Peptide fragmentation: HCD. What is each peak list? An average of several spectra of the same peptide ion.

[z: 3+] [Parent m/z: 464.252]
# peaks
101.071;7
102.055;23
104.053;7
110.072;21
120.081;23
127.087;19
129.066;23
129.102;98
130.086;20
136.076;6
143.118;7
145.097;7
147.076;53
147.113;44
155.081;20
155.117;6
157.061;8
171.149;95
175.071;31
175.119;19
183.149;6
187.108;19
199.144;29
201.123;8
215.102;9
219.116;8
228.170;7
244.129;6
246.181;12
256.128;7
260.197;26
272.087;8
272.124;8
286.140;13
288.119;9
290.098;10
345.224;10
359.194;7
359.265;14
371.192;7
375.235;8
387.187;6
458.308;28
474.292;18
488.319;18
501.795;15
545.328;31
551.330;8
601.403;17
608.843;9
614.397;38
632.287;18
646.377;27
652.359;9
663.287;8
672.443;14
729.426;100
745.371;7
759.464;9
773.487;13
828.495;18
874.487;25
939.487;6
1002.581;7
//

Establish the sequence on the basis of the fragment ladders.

The precursor's neutral mass is 1389.734 Da, given m/z 464.252 and charge 3+.

For the y series, read from the C-terminus and start from water plus a proton (19.018):
y1 147.113: +128.095 = K
y2 260.197: +113.084 = L/I
y3 359.265: +99.068 = V
y4 474.292: +115.027 = D
y5 545.328: +71.036 = A
y6 646.377: +101.049 = T
y7 759.464: +113.087 = L/I
y8 874.487: +115.023 = D
y9 1002.581: +128.094 = K
From the last y ion to the intact peptide (MH+): 388.16 = a gap (residues unknown)

b ions in order from the N-terminus, measured from a proton (1.007):
b2 175.071: +174.064 = a gap that could be A + C, or S + S
b3 290.098: +115.027 = D
b? 632.287: +342.189 = a gap that could be R + W
b? 745.371: +113.084 = L/I

Given the precursor mass, the b ion at 290.098 and the y ion at 1002.581 break bonds that are 99.07 apart: V

What the steps support is <174.064>DVKDLTADVLK; they leave the rest open. L = Leu or Ile.

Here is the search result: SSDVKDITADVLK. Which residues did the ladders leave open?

SS accounts for the 174.064 gap (calc. 174.064).
Peptide mass: 1389.735 Da (calculated).

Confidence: 99%
Peak identities:
* 129.102 = y1-H2O
* 130.086 = y1-NH3
* 147.076 = a2
* 147.113 = y1
* 157.061 = b2-H2O
* 175.071 = b2
* 260.197 = y2
* 272.087 = b3-H2O
* 286.140 = int(ADV)
* 288.119 = int(TAD)
* 290.098 = b3
* 359.265 = y3
* 387.187 = int(TADV)
* 474.292 = y4
* 501.795 = y9²⁺
* 545.328 = y5
* 551.330 = y10²⁺
* 608.843 = y11²⁺
* 632.287 = b6
* 646.377 = y6
* 652.359 = y12²⁺
* 745.371 = b7
* 759.464 = y7
* 874.487 = y8
* 1002.581 = y9